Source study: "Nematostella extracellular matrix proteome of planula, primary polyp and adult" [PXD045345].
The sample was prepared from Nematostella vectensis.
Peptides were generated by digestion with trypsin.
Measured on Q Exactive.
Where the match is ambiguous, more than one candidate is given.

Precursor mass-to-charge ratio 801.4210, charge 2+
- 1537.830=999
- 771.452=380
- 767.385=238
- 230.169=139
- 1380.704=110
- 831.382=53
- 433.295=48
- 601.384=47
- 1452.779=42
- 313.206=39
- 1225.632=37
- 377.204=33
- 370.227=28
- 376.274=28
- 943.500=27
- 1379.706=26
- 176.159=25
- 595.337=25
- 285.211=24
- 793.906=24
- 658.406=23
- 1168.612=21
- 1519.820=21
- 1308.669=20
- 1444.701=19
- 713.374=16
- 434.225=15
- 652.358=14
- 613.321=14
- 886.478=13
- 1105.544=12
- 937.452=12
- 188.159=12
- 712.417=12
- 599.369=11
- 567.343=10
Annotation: 230.169 [tag ion]; 370.227 [b2-CH4SO]; 376.274 [y1]; 377.204 [b1]; 433.295 [y2]; 434.225 [b2]; 595.337 [b4-CH4SO]; 601.384 [y4]; 613.321 [y11++]; 652.358 [b5-CH4SO]; 658.406 [y5]; 767.385 [b6-CH4SO]; 771.452 [y6]; 831.382 [b6]; 886.478 [y7]; 937.452 [b8-CH4SO]; 943.500 [y8]; 1105.544 [b10-CH4SO]; 1168.612 [y10]; 1225.632 [y11]
Rank 1: (tmt)-M(ox)GPQGDP(ox)GPAGK(tmt) (probable)
PTMs: a TMT 6/10/11-plex tag on the N-terminus, oxidation on M1, oxidation on P7 and a TMT 6/10/11-plex tag on K12 | Monoisotopic mass: 1600.8285 Da | Bond coverage: 9 of 11 | Neutral mass: 1600.827 Da